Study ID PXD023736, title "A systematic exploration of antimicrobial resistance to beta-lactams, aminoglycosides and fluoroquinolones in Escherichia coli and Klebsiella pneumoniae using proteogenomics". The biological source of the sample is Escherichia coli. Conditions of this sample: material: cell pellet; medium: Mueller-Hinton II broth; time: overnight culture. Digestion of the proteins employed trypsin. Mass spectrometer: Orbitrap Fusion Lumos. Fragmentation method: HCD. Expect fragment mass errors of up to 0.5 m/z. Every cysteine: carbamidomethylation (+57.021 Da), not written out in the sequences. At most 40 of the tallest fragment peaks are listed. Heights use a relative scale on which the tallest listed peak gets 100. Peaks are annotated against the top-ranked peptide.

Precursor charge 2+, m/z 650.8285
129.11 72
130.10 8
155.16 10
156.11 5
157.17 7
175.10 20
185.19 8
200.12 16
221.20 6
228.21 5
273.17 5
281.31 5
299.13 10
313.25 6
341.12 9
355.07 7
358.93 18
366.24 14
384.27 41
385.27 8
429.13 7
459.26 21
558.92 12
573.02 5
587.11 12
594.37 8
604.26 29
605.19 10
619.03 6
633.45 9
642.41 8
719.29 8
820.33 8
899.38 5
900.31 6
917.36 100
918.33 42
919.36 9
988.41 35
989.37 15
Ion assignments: {"175.10": "y1", "604.26": "y5", "719.29": "y6", "820.33": "y7", "917.36": "y8", "459.26": "y8++", "988.41": "y9", "558.92": "y10++", "594.37": "y11++", "185.19": "b2", "313.25": "b3", "384.27": "b4", "273.17": "y2-NH3", "899.38": "y8-H2O", "900.31": "y8-NH3", "366.24": "b4-H2O", "385.27": "b4 M+1", "605.19": "y5 M+1", "918.33": "y8 M+1", "989.37": "y9 M+1"}
Best candidate: LAKAPTDGEQDR (99%)
Mods: none
Monoisotopic mass: 1299.6419 Da
Precursor mass error: +0.4 ppm
Share of listed intensity explained: 63%
Bonds covered: 8 of 11
Order not shown by the fragments: G8-D11